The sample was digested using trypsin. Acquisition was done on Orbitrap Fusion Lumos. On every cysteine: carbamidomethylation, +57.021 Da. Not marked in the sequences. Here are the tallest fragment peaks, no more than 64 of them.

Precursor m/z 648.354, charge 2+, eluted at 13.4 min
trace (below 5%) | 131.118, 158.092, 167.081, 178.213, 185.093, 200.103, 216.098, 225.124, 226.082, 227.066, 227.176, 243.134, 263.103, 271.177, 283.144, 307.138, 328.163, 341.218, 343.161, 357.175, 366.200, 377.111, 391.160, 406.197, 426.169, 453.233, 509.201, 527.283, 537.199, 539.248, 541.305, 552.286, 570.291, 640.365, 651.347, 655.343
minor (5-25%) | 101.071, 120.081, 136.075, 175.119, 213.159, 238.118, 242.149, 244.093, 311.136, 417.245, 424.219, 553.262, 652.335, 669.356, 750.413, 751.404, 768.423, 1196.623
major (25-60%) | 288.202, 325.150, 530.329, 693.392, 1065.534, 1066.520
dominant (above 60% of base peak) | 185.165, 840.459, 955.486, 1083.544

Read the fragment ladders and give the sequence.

Converting the precursor at m/z 648.354 (2+) to neutral mass gives 1294.693 Da.

Reading the y ions from the C-terminus, with water plus a proton (19.018) as the start:
y1 175.119: +156.101 = R
y2 288.202: +113.083 = L/I
y3 417.245: +129.043 = E
y4 530.329: +113.084 = L/I
y5 693.392: +163.063 = Y
y6 840.459: +147.067 = F
y7 955.486: +115.027 = D
y8 1083.544: +128.058 = Q
y9 1196.623: +113.079 = L/I
Subtract the last y ion from the whole peptide (MH+): 99.08 = V

The b-ion series, read from the N-terminus, with a start of 1.007 (one proton):
b2 213.159: +212.152 = a gap that may be L/I + V (this step gives no order)
b3 341.218: +128.059 = Q

Answer: the peptide is VLQDFYLELR, with calculated mass 1294.692 Da. Caveat: nothing in these steps tells L from I.

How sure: 99%
Labelled peaks:
y8: 1083.544
y7: 955.486
y6: 840.459
a2: 185.165
y8-H2O: 1065.534
y5: 693.392
y4: 530.329
y2: 288.202
y8-NH3: 1066.520
y3: 417.245
imm(Q): 101.071
b2: 213.159
y1: 175.119
imm(Y): 136.075
y9: 1196.623
int. QD: 244.093
int. FY: 311.136
imm(F): 120.081
int. FYL: 424.219
int. LQ: 242.149
int. FYLE: 553.262
int. LQD: 357.175
int. QDF: 391.160
int. DFY: 426.169
y2-NH3: 271.177
int. DF: 263.103
b3: 341.218
int. FY-CO: 283.144
int. LE: 243.134
y1-NH3: 158.092
int. LE-H2O: 225.124
int. QD-CO: 216.098
int. DFYL: 539.248
int. YLE: 406.197